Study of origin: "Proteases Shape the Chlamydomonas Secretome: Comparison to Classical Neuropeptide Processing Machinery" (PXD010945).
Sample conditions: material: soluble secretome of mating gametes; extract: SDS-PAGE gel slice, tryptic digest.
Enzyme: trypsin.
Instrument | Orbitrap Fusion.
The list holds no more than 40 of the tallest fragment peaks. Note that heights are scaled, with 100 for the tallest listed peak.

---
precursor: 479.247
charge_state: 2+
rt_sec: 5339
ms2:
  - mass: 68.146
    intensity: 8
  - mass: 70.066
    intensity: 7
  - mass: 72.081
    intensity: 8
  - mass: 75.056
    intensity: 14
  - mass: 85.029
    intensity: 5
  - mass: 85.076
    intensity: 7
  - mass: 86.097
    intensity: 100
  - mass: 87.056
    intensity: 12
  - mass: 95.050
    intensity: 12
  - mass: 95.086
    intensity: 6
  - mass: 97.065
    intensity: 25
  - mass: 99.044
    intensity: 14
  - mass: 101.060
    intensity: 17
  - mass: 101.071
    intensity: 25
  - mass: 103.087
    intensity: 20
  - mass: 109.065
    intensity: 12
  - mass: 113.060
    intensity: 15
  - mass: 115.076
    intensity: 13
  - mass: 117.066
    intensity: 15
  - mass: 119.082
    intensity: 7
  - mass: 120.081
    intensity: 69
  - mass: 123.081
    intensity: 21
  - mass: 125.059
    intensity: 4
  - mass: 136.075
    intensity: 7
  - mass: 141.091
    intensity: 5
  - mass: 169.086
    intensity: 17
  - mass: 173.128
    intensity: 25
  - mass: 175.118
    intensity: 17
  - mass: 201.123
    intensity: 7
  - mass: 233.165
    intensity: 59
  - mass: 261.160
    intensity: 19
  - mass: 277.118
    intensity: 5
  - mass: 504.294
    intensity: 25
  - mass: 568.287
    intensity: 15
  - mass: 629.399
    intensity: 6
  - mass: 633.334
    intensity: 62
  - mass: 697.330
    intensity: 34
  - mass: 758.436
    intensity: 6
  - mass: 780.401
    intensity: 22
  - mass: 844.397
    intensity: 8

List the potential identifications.
1. LFEFVM(ox)R (0.98)

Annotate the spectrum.
72.081: V immonium, 86.097: L/I immonium, 120.081: F immonium, 175.118: y1, 233.165: a2, 261.160: b2, 277.118: FE internal, 568.287: y4, 633.334: y5-CH4SO, 697.330: y5, 780.401: y6-CH4SO, 844.397: y6

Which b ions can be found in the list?
b2.

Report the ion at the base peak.
m/z 86.097 = L/I immonium; the immonium ion of leucine or isoleucine.

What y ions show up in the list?
y1, y4, y5 and y6.

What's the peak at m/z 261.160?
Ion: b2. m/z: 261.160. Corresponds to the first 2 residues (LF), charge 1+.